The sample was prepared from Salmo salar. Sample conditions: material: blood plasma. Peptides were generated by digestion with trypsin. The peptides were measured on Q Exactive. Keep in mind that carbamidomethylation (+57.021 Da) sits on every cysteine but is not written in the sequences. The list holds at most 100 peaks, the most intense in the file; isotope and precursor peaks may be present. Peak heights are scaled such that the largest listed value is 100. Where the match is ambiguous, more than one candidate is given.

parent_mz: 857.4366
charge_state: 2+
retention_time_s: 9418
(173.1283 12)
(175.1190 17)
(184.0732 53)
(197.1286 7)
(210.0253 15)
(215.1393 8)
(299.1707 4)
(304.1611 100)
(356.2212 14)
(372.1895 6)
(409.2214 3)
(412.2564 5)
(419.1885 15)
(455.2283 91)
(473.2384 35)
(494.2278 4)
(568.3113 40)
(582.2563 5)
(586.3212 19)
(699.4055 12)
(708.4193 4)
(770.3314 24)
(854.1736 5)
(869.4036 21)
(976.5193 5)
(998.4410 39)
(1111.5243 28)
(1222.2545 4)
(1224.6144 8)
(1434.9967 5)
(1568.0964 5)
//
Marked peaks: 175.1190 y1, 197.1286 int. LT-H2O, 215.1393 int. LT, 304.1611 y2, 372.1895 b3-NH3, 419.1885 y3, 473.2384 b4-NH3, 582.2563 y4, 586.3212 b5-NH3, 699.4055 b6-NH3, 770.3314 y6, 869.4036 y7, 998.4410 y8, 1111.5243 y9, 1224.6144 y10
Interpretation: QFLTLLEVSTYN[Deamidated]ER [0.99]
Modifications: deamidation on N12
Chemical formula: C77H120N18O26
Matched intensity: 56%
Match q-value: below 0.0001
Observed mass: 1712.859 Da
Order not shown by the fragments: Q1-T4, S9-T10